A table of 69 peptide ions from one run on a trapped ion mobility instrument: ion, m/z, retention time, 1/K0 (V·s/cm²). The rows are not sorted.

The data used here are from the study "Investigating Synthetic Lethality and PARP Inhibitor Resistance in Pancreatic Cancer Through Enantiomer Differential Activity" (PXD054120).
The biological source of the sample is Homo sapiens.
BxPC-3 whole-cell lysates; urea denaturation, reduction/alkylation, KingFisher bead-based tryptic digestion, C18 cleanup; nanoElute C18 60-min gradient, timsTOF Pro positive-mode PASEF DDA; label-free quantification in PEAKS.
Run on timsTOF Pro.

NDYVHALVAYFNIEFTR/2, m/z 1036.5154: 57.8 min, 1/K0 1.224
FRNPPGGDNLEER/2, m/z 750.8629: 18.5 min, 1/K0 0.996
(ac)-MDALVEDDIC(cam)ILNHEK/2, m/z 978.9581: 54.3 min, 1/K0 1.223
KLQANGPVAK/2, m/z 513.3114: 11.0 min, 1/K0 0.847
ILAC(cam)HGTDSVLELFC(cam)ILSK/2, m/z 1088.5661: 56.4 min, 1/K0 1.253
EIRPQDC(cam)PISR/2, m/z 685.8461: 18.0 min, 1/K0 0.953
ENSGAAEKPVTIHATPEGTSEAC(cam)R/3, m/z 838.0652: 18.8 min, 1/K0 0.970
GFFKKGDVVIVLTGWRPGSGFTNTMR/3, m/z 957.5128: 43.4 min, 1/K0 1.063
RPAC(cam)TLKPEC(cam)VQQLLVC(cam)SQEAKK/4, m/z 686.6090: 29.7 min, 1/K0 0.939
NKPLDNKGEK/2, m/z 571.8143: 18.3 min, 1/K0 0.878
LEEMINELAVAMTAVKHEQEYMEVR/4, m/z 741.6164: 53.1 min, 1/K0 0.976
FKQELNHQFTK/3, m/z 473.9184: 16.2 min, 1/K0 0.791
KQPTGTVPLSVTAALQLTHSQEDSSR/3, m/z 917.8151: 37.4 min, 1/K0 1.178
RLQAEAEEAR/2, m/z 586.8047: 12.1 min, 1/K0 0.924
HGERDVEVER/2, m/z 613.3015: 7.6 min, 1/K0 0.915
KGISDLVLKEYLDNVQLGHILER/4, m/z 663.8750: 48.8 min, 1/K0 0.947
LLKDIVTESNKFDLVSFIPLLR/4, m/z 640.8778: 57.2 min, 1/K0 0.951
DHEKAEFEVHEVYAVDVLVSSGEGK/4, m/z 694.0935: 57.6 min, 1/K0 0.940
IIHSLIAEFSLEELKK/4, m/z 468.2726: 41.6 min, 1/K0 0.799
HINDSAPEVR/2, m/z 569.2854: 14.4 min, 1/K0 0.872
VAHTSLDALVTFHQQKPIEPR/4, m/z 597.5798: 30.4 min, 1/K0 0.907
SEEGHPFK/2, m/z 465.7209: 11.0 min, 1/K0 0.802
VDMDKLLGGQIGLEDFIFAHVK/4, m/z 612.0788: 56.1 min, 1/K0 0.914
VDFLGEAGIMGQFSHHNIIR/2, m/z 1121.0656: 43.5 min, 1/K0 1.341
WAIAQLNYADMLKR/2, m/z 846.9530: 43.2 min, 1/K0 1.155
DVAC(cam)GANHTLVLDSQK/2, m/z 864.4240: 24.2 min, 1/K0 1.114
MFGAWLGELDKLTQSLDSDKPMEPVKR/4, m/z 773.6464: 52.6 min, 1/K0 0.965
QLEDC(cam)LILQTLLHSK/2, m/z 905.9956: 48.1 min, 1/K0 1.200
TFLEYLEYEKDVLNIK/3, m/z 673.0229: 51.5 min, 1/K0 0.947
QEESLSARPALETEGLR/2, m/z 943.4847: 27.8 min, 1/K0 1.160
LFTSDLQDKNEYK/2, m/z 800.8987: 25.2 min, 1/K0 1.079
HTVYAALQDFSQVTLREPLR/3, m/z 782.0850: 42.2 min, 1/K0 1.039
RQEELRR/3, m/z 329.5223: 6.6 min, 1/K0 0.662
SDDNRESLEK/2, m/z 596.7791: 11.1 min, 1/K0 0.887
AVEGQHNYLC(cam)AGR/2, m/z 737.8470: 17.4 min, 1/K0 1.002
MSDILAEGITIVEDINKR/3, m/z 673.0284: 55.7 min, 1/K0 0.999
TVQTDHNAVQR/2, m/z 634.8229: 7.5 min, 1/K0 0.949
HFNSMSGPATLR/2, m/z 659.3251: 21.0 min, 1/K0 0.949
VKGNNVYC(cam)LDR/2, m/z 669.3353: 17.9 min, 1/K0 0.962
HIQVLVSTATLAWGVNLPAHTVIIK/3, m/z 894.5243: 48.1 min, 1/K0 1.160
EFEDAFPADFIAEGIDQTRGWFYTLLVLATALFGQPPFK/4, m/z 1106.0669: 58.9 min, 1/K0 1.227
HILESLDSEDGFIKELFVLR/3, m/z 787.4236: 54.9 min, 1/K0 1.040
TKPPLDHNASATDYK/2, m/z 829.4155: 14.8 min, 1/K0 1.043
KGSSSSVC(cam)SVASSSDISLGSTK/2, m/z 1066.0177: 25.4 min, 1/K0 1.192
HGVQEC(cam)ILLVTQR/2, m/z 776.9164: 31.2 min, 1/K0 1.047
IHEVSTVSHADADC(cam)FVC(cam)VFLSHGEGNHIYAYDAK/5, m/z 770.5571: 39.8 min, 1/K0 1.018
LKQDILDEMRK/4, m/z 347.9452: 24.2 min, 1/K0 0.701
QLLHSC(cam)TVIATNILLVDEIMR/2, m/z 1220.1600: 58.7 min, 1/K0 1.340
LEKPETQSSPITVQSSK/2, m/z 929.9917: 20.8 min, 1/K0 1.119
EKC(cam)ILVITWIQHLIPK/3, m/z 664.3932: 55.0 min, 1/K0 0.957
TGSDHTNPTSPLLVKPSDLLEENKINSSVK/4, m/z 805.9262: 36.7 min, 1/K0 1.057
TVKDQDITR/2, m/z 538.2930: 11.0 min, 1/K0 0.867
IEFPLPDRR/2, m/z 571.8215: 25.8 min, 1/K0 0.880
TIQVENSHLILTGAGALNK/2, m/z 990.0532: 34.5 min, 1/K0 1.203
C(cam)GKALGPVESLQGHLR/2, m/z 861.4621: 39.2 min, 1/K0 1.158
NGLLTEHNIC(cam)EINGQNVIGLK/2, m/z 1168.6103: 38.8 min, 1/K0 1.272
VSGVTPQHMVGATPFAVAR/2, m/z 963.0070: 33.3 min, 1/K0 1.147
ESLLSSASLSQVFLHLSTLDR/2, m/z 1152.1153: 57.3 min, 1/K0 1.399
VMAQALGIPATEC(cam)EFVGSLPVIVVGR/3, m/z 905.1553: 57.8 min, 1/K0 1.144
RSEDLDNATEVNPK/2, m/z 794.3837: 17.8 min, 1/K0 1.036
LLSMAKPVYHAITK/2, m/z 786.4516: 26.3 min, 1/K0 1.111
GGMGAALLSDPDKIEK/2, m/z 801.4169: 30.9 min, 1/K0 1.164
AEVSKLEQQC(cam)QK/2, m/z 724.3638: 13.8 min, 1/K0 1.014
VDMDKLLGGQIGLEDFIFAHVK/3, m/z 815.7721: 56.1 min, 1/K0 1.067
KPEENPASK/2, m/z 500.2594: 6.8 min, 1/K0 0.789
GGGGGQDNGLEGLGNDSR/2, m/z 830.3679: 22.8 min, 1/K0 1.024
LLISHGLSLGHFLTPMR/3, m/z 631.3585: 42.1 min, 1/K0 0.932
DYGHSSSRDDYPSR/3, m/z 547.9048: 12.7 min, 1/K0 0.812
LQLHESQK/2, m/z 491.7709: 11.2 min, 1/K0 0.839